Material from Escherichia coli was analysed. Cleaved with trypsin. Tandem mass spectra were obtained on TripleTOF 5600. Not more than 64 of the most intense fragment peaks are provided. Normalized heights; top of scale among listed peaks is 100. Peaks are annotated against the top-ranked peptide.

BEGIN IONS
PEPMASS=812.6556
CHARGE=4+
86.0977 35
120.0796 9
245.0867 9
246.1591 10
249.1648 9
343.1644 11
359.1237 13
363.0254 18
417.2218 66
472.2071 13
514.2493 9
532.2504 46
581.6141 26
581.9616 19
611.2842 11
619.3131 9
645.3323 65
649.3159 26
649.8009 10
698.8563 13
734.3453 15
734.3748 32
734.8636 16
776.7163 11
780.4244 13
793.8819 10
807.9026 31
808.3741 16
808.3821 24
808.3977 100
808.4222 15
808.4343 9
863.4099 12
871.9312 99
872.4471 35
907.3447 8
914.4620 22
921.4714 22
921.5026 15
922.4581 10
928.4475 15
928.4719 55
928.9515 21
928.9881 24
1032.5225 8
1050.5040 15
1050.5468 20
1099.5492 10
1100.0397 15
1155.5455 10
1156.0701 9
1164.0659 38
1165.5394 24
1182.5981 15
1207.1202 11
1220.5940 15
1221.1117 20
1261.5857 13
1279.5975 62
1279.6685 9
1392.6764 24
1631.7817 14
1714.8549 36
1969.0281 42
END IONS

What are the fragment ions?
246.1591 = y2 +AR; 417.2218 = y4 +GN; 532.2504 = y5 +D; 645.3323 = y6 +L; 808.3977 = y7 +Y; 921.4714 = y8 +L; 1050.5040 = y9 +E; 1165.5394 = y10 +D; 1279.5975 = y11 +N; 1392.6764 = y12 +I; 780.4244 = b6; 1182.5981 = b9 +MRD; 649.3159 = b10^2+ +D; 698.8563 = b11^2+ +V; 734.3748 = b12^2+ +A; 807.9026 = b13^2+ +F; 871.9312 = b14^2+ +Q; 581.6141 = b14^3+; 928.4719 = b15^2+ +I; 619.3131 = b15^3+; 1969.0281 = b16 +I; 1099.5492 = b18^2+ +ND; 1164.0659 = b19^2+ +E; 1220.5940 = b20^2+ +L; 1032.5225 = y9-H2O; 1261.5857 = y11-H2O; 1050.5468 = b8-NH3; 863.4099 = b14-NH3^2+; 1155.5455 = b19-NH3^2+; 343.1644 = internal IND; 359.1237 = internal NDE; 472.2071 = internal INDE; 86.0977 = immonium L/I; 120.0796 = immonium F

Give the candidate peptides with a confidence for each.
RFPLHEMRDDVAFQIINDELYLDGNAR
Confidence in the match: high

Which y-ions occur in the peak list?
y2, y4, y5, y6, y7, y8, y9, y10, y11 and y12.

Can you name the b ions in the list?
b6, b9, b10, b11, b12, b13, b14, b15, b16, b18, b19 and b20.

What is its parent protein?
Glutamate decarboxylase alpha (gadA, P58228), residues 31 to 57; it is shared, with other genes numbering 1.